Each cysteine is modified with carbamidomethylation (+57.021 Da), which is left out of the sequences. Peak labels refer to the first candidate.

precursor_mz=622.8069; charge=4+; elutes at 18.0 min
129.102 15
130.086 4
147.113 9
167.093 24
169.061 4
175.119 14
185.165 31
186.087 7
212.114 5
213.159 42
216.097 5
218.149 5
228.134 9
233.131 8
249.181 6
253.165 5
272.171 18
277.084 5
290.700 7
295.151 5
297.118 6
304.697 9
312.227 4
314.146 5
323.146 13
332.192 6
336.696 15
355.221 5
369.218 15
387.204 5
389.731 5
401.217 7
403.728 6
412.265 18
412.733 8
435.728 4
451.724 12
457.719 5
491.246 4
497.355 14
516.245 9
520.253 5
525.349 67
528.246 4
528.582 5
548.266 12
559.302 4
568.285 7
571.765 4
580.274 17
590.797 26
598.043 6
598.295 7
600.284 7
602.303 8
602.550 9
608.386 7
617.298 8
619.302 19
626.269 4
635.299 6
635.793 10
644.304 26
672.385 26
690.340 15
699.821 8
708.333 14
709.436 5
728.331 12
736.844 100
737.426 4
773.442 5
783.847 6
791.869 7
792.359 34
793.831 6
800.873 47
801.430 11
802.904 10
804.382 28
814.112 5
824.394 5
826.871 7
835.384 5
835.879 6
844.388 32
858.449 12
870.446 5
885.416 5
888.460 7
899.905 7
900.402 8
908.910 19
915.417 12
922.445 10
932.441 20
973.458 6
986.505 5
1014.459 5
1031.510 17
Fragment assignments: 175.119 y1, 617.298 y5, 387.204 y6(2+), 451.724 y7(2+), 516.245 y8(2+), 580.274 y9(2+), 644.304 y10(2+), 708.333 y11(2+), 736.844 y12(2+), 800.873 y13(2+), 844.388 y14(2+), 908.910 y15(2+), 412.265 b4, 525.349 b5, 672.385 b6, 336.696 b6(2+), 801.430 b7, 401.217 b7(2+), 888.460 b8, 885.416 y7-NH3, 1014.459 y8-NH3, 571.765 y9-NH3(2+), 635.299 y10-H2O(2+), 635.793 y10-NH3(2+), 699.821 y11-NH3(2+), 728.331 y12-NH3(2+), 791.869 y13-H2O(2+), 792.359 y13-NH3(2+), 835.384 y14-H2O(2+), 835.879 y14-NH3(2+), 899.905 y15-H2O(2+), 900.402 y15-NH3(2+), 253.165 b2-NH3, 608.386 b6-CH4SO, 737.426 b7-CH4SO, 870.446 b8-H2O, 435.728 b8-H2O(2+), 497.355 a5, 186.087 internal-QG, 216.097 internal-SQ, 277.084 internal-M[Oxidation]E, 314.146 internal-QGQ
Proposed peptide: LRAALM[Oxidation]ESQGQQQEERGQQER - secure, 99%
Precursor error: +4.0 ppm
Matched intensity: 52%
Bond coverage: 14 of 20
Source protein: Nuclear mitotic apparatus protein 1 (NUMA1, Q14980)
Protein positions: 984-1004
Precursor neutral mass: 2487.198 Da

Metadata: The sample was taken from Homo sapiens. Experimental condition: clinical group: histologically normal; time: fetal; material: testis; extract: basic reversed-phase peptide fractionation; method: basic reversed-phase fractionation, LTQ Orbitrap Elite; fraction: 21. The peptides come from proteins digested with trypsin. Fragmentation was done with HCD.